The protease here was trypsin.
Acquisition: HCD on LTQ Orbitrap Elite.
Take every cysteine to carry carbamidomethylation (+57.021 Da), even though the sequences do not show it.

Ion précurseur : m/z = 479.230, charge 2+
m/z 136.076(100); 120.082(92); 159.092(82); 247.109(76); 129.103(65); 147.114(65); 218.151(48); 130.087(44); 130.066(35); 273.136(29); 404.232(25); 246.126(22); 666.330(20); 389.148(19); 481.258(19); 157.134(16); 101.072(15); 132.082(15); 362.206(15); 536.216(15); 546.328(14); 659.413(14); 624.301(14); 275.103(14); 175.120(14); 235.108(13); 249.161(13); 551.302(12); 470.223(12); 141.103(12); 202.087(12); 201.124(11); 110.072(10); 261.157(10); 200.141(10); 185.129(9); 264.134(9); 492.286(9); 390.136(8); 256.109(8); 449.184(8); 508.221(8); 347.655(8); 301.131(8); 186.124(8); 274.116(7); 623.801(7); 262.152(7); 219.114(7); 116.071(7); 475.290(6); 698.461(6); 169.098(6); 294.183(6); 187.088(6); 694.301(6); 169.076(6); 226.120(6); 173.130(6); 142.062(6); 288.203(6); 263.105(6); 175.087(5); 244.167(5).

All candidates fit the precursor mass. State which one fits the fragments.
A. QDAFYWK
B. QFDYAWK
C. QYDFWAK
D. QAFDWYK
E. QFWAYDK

Selected: C, QYDFWAK. Matched b and y ions by option: 1 for A, 2 for B, 5 for C, 1 for D and 1 for E.

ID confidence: secure, 99%
Fragment assignments: 147.11 y1 | 218.15 y2 | 404.23 y3 | 551.30 y4 | 666.33 y5 | 129.10 y1-H2O | 130.09 y1-NH3 | 200.14 y2-H2O | 201.12 y2-NH3 | 275.10 b2-NH3 | 389.15 b3-H2O | 390.14 b3-NH3 | 536.22 b4-H2O | 101.07 a1 | 264.13 a2 | 470.22 precursor-H2O^2 | 235.11 internal-DF-CO | 263.11 internal-DF | 449.18 internal-DFW | 120.08 imm F | 136.08 imm Y | 159.09 imm W